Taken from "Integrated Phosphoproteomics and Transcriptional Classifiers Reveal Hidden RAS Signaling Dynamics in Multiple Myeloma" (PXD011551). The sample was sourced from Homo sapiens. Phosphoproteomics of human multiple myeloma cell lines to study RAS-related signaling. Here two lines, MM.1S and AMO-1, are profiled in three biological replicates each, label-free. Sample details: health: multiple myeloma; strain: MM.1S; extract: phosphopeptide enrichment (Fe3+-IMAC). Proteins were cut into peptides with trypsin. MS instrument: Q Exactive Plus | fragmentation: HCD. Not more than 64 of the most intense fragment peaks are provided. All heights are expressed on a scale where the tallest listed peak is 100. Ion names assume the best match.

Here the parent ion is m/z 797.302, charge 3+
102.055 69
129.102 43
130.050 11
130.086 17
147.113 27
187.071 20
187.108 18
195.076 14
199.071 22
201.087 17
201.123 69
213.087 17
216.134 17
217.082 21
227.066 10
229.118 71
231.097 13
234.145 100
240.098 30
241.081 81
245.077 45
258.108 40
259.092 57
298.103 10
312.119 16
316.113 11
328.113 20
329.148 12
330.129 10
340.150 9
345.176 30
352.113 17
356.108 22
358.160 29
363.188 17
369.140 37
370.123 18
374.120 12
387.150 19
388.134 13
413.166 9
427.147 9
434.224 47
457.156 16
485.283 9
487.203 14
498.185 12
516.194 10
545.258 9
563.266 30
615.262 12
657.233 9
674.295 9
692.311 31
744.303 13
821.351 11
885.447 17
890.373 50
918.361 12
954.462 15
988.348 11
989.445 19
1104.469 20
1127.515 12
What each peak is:
Imm-E	102.06
y_1-H2O+	129.10
y_1-NH3+	130.09
y_1+	147.11
internal AD	187.07
internal ES-H2O	199.07
internal EA	201.09
a_2+	201.12
y_2-H2O+	216.13
internal ES	217.08
internal DE-H2O	227.07
b_2+	229.12
internal EE-CO	231.10
y_2+	234.15
internal EQ-H2O	240.10
internal EE-H2O	241.08
internal DE	245.08
internal EQ	258.11
internal EE	259.09
internal EAD-H2O	298.10
internal EEA-H2O	312.12
internal EAD	316.11
internal QEA	329.15
internal EEA	330.13
b_3-H2O+	340.15
y_3-H2O+	345.18
internal DEE-H2O	356.11
b_3+	358.16
y_3+	363.19
internal EEQ-H2O	369.14
internal EEE-H2O	370.12
internal DEE	374.12
internal EEQ	387.15
internal EEE	388.13
y_4+	434.22
b_4+	487.20
internal EEEQ	516.19
y_5-H2O+	545.26
y_5+	563.27
b_5+	615.26
y_6-H2O+	674.30
y_6+	692.31
b_6+	744.30
y_7+	821.35
y_8-H3PO4+	890.37
y_8+	988.35
y_9-H3PO4+	989.45
y_10-H3PO4+	1104.47
Match: VEEEQEADEEDVS[Phospho]EEEAESK (99%)
Modified residues: phosphorylation on S13; Chemical formula: C91H141N22O51P; Theoretical neutral mass: 2388.8854 Da; Matched intensity: 86%; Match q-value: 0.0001; Source protein: Thioredoxin-related transmembrane protein 1 (TMX1, Q9H3N1); Taxon: Homo sapiens